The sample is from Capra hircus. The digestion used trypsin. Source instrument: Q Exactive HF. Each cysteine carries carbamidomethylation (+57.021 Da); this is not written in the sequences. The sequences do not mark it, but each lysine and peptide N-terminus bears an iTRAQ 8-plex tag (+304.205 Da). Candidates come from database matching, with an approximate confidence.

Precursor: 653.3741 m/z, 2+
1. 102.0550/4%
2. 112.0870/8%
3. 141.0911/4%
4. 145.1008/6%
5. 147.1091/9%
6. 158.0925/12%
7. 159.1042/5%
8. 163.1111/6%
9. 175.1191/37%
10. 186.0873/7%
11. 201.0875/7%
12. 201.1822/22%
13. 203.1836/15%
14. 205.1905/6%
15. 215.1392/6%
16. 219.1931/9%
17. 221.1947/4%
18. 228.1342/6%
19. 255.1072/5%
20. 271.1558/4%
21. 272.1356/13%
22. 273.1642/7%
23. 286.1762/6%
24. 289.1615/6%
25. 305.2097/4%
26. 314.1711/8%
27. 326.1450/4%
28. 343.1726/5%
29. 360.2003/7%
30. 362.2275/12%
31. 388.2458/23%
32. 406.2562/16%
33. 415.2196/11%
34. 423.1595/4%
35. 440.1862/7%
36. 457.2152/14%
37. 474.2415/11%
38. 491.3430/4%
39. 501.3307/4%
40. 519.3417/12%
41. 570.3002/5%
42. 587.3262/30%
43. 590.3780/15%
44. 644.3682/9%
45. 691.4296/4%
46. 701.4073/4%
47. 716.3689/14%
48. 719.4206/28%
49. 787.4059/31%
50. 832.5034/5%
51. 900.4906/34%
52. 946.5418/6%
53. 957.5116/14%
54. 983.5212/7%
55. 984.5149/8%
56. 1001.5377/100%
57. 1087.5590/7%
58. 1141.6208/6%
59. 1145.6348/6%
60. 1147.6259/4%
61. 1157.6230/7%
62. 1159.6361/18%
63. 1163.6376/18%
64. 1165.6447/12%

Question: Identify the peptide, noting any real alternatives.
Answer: TLAEINANR (secure, 99%)

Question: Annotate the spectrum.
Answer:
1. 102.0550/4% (imm. E)
2. 112.0870/8% (imm. R-NH3)
3. 141.0911/4% (?)
4. 145.1008/6% (?)
5. 147.1091/9% (?)
6. 158.0925/12% (y(1)-NH3)
7. 159.1042/5% (?)
8. 163.1111/6% (?)
9. 175.1191/37% (y(1))
10. 186.0873/7% (NA internal)
11. 201.0875/7% (AE internal)
12. 201.1822/22% (?)
13. 203.1836/15% (?)
14. 205.1905/6% (?)
15. 215.1392/6% (?)
16. 219.1931/9% (?)
17. 221.1947/4% (?)
18. 228.1342/6% (IN internal)
19. 255.1072/5% (?)
20. 271.1558/4% (?)
21. 272.1356/13% (y(2)-NH3)
22. 273.1642/7% (?)
23. 286.1762/6% (?)
24. 289.1615/6% (y(2))
25. 305.2097/4% (cleaved tag)
26. 314.1711/8% (LAE internal)
27. 326.1450/4% (?)
28. 343.1726/5% (y(3)-NH3)
29. 360.2003/7% (y(3))
30. 362.2275/12% (?)
31. 388.2458/23% (?)
32. 406.2562/16% (b(1))
33. 415.2196/11% (?)
34. 423.1595/4% (?)
35. 440.1862/7% (?)
36. 457.2152/14% (y(4)-NH3)
37. 474.2415/11% (y(4))
38. 491.3430/4% (a(2))
39. 501.3307/4% (b(2)-H2O)
40. 519.3417/12% (b(2))
41. 570.3002/5% (y(5)-NH3)
42. 587.3262/30% (y(5))
43. 590.3780/15% (b(3))
44. 644.3682/9% (p-H2O^2)
45. 691.4296/4% (a(4))
46. 701.4073/4% (b(4)-H2O)
47. 716.3689/14% (y(6))
48. 719.4206/28% (b(4))
49. 787.4059/31% (y(7))
50. 832.5034/5% (b(5))
51. 900.4906/34% (y(8))
52. 946.5418/6% (b(6))
53. 957.5116/14% (?)
54. 983.5212/7% (?)
55. 984.5149/8% (?)
56. 1001.5377/100% (?)
57. 1087.5590/7% (?)
58. 1141.6208/6% (?)
59. 1145.6348/6% (?)
60. 1147.6259/4% (?)
61. 1157.6230/7% (?)
62. 1159.6361/18% (?)
63. 1163.6376/18% (?)
64. 1165.6447/12% (?)

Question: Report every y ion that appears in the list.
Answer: y1, y2, y3, y4, y5, y6, y7 and y8.

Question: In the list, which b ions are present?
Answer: b1, b2, b3, b4, b5 and b6.

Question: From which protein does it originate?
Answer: Cytoplasmic dynein 1 intermediate chain 2 (A0A8C2QSR3), residues 633 to 641; it is shared, with other genes numbering 4.

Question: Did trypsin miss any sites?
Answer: There are none.